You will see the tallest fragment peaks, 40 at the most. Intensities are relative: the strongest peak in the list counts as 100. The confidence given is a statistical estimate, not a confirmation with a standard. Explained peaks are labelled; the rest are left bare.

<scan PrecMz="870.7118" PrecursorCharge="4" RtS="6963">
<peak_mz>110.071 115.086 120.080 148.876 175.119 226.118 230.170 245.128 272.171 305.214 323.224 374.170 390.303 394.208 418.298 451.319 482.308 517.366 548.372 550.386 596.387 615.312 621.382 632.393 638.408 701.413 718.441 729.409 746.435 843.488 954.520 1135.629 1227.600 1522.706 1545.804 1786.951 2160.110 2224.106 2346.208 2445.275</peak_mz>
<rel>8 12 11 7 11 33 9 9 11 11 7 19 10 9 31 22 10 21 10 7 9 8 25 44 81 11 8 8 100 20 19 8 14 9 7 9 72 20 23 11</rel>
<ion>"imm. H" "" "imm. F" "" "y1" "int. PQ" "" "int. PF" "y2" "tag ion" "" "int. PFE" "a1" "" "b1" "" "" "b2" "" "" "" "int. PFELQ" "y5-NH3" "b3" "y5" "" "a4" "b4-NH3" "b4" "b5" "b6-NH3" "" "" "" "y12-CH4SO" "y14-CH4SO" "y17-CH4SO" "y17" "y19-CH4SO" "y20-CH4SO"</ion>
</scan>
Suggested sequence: [+304.2071]-LVDNPQVSVPFELQWM[+15.9949]LIHC[+57.0215]DPLRPR [high]
Theoretical neutral mass: 3478.8178 Da | Share of listed intensity explained: 81% | Protein match: Collagen alpha-1(IX) chain (Col9a1, Q05722) | Position in protein: 223-248 | Taxon: Mus musculus | Residues whose order the peaks leave open: Q6-V9, P10-D21, P22-R24

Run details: This sample is of Mus musculus origin. Conditions of this sample: material: chondrocytes; extract: total protein (unenriched); fraction: 12. The digest was prepared with trypsin. The mass spectrometer used for acquisition was Orbitrap Fusion Lumos.